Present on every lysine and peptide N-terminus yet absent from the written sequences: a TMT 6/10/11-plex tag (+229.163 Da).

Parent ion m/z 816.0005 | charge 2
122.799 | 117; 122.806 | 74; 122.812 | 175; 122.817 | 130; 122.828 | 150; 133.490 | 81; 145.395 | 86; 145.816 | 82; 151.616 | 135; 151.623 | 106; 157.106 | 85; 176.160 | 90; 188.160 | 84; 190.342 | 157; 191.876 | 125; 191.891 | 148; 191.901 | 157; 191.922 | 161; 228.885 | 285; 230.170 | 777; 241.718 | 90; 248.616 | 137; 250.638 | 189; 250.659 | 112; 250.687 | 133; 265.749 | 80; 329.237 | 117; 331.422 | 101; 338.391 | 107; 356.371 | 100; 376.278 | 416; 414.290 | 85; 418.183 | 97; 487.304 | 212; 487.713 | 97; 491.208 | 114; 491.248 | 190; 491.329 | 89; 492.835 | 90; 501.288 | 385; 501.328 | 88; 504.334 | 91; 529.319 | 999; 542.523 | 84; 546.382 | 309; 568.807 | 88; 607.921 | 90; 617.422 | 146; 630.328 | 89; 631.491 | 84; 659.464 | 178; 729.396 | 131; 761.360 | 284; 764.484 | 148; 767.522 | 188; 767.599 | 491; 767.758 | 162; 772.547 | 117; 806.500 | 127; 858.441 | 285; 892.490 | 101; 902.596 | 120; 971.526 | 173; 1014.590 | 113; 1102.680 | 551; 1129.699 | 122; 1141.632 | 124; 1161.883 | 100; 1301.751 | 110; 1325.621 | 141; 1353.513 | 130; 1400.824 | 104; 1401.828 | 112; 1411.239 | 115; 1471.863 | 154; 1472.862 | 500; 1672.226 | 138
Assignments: y1 = 376.278 | y2 = 504.334 | y3 = 617.422 | y4 = 764.484 | y7 = 1102.680 | b2 = 414.290 | b3 = 529.319 | b7 = 1014.590 | y2-17 = 487.304 | a3 = 501.328 | intact tag = 230.170
Peptide call: LADPQLFIQK
Estimated confidence: 0.90
PTMs: only the fixed ones
Formula: C71[13C]8H129N15[15N]2O19
Neutral mass: 1629.986 Da
Looks chimeric with: VGDEVEIIGLK [z=2] - b3 = 501.288 | y3 = 546.382 | b4 = 630.328 | y4 = 659.464 | b5 = 729.396 | y5 = 772.547 | b6 = 858.441 | b7 = 971.526 | y8 = 1129.699 | b9 = 1141.632 | y10 = 1301.751

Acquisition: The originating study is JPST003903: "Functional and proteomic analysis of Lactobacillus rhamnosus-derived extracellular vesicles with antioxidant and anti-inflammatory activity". The sample was sourced from Lacticaseibacillus rhamnosus. The sample: strain: BS-Pro-8 (KCTC 15876BP); material: bacterial vesicles (extracellular vesicles and cell-derived vesicles, pooled); method: TMT 6-plex, nano-LC C18, Orbitrap Exploris 480; tmt channels: extracellular vesicles and cell-derived vesicles. Protease: trypsin. Fragmentation was done with HCD.